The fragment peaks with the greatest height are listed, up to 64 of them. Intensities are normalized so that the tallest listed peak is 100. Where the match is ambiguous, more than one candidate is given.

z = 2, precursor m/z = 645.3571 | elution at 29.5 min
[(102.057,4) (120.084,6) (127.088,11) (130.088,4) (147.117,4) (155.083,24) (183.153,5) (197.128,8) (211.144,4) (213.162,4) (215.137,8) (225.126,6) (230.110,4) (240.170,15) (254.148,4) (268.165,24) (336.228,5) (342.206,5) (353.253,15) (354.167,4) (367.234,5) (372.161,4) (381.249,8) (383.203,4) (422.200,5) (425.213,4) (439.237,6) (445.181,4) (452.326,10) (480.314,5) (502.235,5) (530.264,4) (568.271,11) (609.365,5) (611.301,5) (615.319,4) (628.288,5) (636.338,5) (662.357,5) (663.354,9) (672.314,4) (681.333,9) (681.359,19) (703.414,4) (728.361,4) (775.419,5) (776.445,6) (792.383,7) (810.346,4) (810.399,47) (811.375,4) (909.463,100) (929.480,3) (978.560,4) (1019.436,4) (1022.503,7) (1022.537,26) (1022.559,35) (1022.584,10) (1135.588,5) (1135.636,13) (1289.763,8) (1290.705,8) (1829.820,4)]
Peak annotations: imm E 102.057, a2 127.088, b2 155.083, internal PI 211.144, a3 240.170, b3 268.165, a4 353.253, b4 381.249, y3-NH3 422.200, y3 439.237, a5 452.326, b5 480.314, y4 568.271, b6 609.365, y5-H2O 663.354, y5 681.359, y6-H2O 792.383, y6 810.399, y7 909.463, y8 1022.559, y9 1135.636
Assignment: GPIIVELETYR, 0.99
Mods: none; Elemental formula: C59H96N14O18; Monoisotopic mass: 1288.7027 Da; Error: -2.4 ppm; Intensity explained: 61%; Bonds covered: 7 of 10; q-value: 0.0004

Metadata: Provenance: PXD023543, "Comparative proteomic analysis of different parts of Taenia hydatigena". Species sampled: Taenia hydatigena. The digesting enzyme was trypsin. Note that the instrument was TripleTOF 5600.